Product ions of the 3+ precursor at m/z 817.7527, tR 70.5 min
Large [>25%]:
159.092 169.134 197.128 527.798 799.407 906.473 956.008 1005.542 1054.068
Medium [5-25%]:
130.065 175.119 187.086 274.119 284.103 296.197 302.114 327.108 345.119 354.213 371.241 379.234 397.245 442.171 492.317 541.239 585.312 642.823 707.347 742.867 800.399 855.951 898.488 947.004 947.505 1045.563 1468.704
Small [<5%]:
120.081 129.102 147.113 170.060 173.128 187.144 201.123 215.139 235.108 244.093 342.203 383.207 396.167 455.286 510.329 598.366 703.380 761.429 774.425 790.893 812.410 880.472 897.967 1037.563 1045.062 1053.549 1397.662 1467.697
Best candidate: [Carbamyl]-DWPVVTLIAEDDRHYNIPVR
Confidence in the match: confident
Modifications: carbamylation on the N-terminus | Monoisotopic mass: 2450.2343 Da | Mass error: +0.8 ppm | Bonds covered: 16 of 19 | Protein's organism: Homo sapiens | Stretches of unproven order: D1-W2, N16-I17, P18-V19
Assignments: imm. W = 159.092; int. PV-CO = 169.134; int. VT-CO = 173.128; y1 = 175.119; int. TL-CO = 187.144; int. PV = 197.128; int. VT = 201.123; int. TL = 215.139; int. PVV = 296.197; b2-H2O = 327.108; b2 = 345.119; y3-NH3 = 354.213; y3 = 371.241; int. WPV = 383.207; int. PVVT = 397.245; b3 = 442.171; int. PVVTL = 510.329; y8²⁺ = 527.798; b4 = 541.239; y9²⁺ = 585.312; y5 = 598.366; y10²⁺ = 642.823; y11²⁺ = 707.347; y12²⁺ = 742.867; y6 = 761.429; y13-NH3²⁺ = 790.893; y13²⁺ = 799.407; y14²⁺ = 855.951; y15-NH3²⁺ = 897.967; y7 = 898.488; y15²⁺ = 906.473; y16-H2O²⁺ = 947.004; y16-H2O²⁺ 13C = 947.505; y16²⁺ = 956.008; y17²⁺ = 1005.542; y8-NH3 = 1037.563; y18-H2O²⁺ = 1045.062; y18-NH3²⁺ = 1045.563; y18²⁺ = 1054.068; b12 = 1397.662; y12-NH3 = 1467.697; y12-NH3 13C = 1468.704

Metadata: The sample analysed here came from Homo sapiens. The sample: clinical group: histologically normal; time: adult; material: CD4+ T cells; extract: basic reversed-phase peptide fractionation; method: basic reversed-phase fractionation, LTQ Orbitrap Elite; fraction: 19. Protease used: trypsin. Fragment ions were generated by HCD.